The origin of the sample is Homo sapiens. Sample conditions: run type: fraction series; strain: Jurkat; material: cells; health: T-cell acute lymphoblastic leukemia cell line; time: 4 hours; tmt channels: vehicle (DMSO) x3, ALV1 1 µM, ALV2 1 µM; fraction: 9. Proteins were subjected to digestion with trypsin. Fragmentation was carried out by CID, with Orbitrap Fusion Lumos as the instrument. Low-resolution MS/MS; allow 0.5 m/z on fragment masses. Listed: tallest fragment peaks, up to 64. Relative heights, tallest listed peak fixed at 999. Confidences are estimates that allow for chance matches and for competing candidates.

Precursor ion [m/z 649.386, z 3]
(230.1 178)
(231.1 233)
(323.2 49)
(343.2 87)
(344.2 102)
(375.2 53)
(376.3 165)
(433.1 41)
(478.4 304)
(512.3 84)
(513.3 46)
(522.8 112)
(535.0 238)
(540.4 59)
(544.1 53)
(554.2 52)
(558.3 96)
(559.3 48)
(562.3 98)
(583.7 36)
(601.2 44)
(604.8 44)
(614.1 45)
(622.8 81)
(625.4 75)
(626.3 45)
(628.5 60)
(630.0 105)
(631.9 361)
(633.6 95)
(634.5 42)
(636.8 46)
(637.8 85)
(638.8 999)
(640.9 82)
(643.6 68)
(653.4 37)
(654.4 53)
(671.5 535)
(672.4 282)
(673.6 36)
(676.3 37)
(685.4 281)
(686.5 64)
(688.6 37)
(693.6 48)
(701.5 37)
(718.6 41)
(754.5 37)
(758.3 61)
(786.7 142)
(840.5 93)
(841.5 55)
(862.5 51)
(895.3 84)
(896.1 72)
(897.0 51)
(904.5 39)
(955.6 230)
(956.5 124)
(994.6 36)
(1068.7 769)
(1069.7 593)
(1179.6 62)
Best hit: (tmt)-IQSIPPQLSQLHSLR
Reliability: firm, 99%
Alternatives: none close
Formula: C84[13C]4H149N24[15N]O24
Calculated mass: 1945.1312 Da
Explained intensity: 32%
Bond coverage: 7 of 14
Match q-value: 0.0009
Protein match: Leucine-rich repeat-containing protein 58 (LRRC58, Q96CX6)
Residues: 201-215
Observed mass: 1945.136 Da
Matched peaks: [(343.2, "b1"), (375.2, "y3"), (512.3, "y4"), (540.4, "b3-H2O"), (558.3, "b3"), (559.3, "b3 M+1"), (625.4, "y5"), (638.8, "y11++"), (653.4, "b4-H2O"), (654.4, "b4-NH3"), (671.5, "b4"), (672.4, "b4 M+1"), (786.7, "b12++"), (840.5, "y7"), (841.5, "y7 M+1")]